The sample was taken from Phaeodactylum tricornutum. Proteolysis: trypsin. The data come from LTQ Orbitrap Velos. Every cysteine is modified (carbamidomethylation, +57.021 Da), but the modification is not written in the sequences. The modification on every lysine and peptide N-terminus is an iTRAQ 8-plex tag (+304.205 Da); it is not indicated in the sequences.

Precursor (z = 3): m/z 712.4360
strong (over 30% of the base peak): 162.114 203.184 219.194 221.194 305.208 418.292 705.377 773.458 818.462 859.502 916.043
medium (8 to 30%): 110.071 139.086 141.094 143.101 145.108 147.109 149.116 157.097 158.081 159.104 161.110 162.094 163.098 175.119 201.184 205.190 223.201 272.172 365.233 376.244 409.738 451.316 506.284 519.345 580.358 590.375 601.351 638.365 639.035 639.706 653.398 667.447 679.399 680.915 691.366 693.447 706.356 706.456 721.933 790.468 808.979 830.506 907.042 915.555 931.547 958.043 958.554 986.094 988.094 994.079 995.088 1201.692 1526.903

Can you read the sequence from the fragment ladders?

Charge 3+ and m/z 712.4360 put the neutral mass of the precursor at 2134.286 Da.

y ladder, read from the C-terminal end, beginning with water plus a proton (19.018):
y1 451.316: +432.298 = K(+304.21)
y2 580.358: +129.042 = E
y3 693.447: +113.089 = L/I
y4 830.506: +137.059 = H
End of the y ladder to MH+: 1304.79 = a stretch that the mass alone does not identify

b ladder, read from the N-terminal end, beginning with a proton (1.007):
b1 418.292: +417.285 = L/I with the terminal +304.21
b2 519.345: +101.053 = T
b3 590.375: +71.030 = A

Across the two ladders, b 590.375 to the complement of y 830.506: 715.42 = a stretch that the mass alone does not identify

These singly charged ions give only part of the sequence: LTA{715.42}HLEK. Leu and Ile weigh the same, so both are written L.

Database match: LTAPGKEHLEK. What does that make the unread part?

715.42: PGK[+304.2054]E, 715.417 by calculation
The whole peptide comes to 2134.288 Da, against 2134.286 measured.

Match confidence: 99%
Peak assignments:
418.29	b1
773.46	y8^2
859.50	y10^2
451.32	y1
590.38	b3
110.07	imm(H)
519.35	b2
653.40	b7^2
808.98	y9^2
580.36	y2
721.93	b8^2
830.51	y4
693.45	y3